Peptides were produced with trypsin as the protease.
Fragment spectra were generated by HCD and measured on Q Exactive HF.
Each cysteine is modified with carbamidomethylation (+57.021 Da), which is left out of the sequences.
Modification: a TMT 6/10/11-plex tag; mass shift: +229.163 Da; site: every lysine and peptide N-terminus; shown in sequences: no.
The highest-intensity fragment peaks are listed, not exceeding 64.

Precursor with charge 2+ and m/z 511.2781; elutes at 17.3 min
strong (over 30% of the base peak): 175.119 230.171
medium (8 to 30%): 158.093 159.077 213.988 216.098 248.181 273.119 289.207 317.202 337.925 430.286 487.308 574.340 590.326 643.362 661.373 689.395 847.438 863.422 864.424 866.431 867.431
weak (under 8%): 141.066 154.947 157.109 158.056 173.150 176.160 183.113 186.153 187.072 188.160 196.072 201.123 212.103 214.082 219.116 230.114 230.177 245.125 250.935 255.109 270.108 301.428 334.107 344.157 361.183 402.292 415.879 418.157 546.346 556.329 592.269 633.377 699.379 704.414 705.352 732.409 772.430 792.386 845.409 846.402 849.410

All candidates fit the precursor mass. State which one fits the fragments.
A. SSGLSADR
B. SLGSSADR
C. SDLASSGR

Candidate B: SLGSSADR. Matched b and y ions: 8 for A, 11 for B and 5 for C.

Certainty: secure, 99%
What each peak is:
- 175.119: y1
- 361.183: y3
- 592.269: y6
- 705.352: y7
- 317.202: b1
- 430.286: b2
- 487.308: b3
- 574.340: b4
- 661.373: b5
- 732.409: b6
- 847.438: b7
- 157.109: y1-H2O
- 158.093: y1-NH3
- 273.119: y2-NH3
- 344.157: y3-NH3
- 216.098: y4-NH3++
- 556.329: b4-H2O
- 643.362: b5-H2O
- 289.207: a1
- 402.292: a2
- 546.346: a4
- 633.377: a5
- 704.414: a6
- 141.066: int SA-H2O
- 159.077: int SA
- 187.072: int AD
- 230.171: intact tag